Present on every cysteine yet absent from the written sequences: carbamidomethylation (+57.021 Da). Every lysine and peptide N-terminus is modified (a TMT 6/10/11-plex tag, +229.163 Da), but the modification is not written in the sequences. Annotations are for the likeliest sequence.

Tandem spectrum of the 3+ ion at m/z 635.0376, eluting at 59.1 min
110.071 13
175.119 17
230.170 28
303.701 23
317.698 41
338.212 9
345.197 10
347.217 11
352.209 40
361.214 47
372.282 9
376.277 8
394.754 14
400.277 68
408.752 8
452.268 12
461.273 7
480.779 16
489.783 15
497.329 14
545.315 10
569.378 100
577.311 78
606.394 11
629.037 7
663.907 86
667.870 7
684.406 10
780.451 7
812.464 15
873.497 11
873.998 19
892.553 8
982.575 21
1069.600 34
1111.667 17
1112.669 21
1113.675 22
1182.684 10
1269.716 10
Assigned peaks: {"110.07": "H immonium", "175.12": "y1", "230.17": "intact tag", "317.70": "b4++", "352.21": "b5-H2O++", "361.21": "b5++", "372.28": "a2", "400.28": "b2", "408.75": "b6-H2O++", "452.27": "b7-H2O++", "461.27": "b7++", "480.78": "b8-H2O++", "489.78": "b8++", "497.33": "b3", "569.38": "y5", "629.04": "precursor-H2O+++", "667.87": "b11++", "684.41": "y6", "812.46": "y7", "982.58": "y9", "1069.60": "y10", "1182.68": "y11", "1269.72": "y12"}
Shortlist:
1. GIPHSLSGLQDPIIAR	secure, 99%
PTMs: only the fixed ones | Elemental formula: C82[13C]4H144N23[15N]O24 | Calculated mass: 1902.0890 Da | Error: +1.0 ppm | Matched intensity: 60% | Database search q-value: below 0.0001 | From protein: Kinase D-interacting substrate of 220 kDa (KIDINS220, Q9ULH0) | Position in protein: 1627-1642

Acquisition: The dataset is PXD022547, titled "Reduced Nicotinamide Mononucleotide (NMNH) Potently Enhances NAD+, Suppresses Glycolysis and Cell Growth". The sample analysed here came from Homo sapiens. Sample details: material: cultured cells. The protein sample was treated with trypsin for digestion. Instrument used: Orbitrap Fusion Lumos. Fragmentation used: HCD.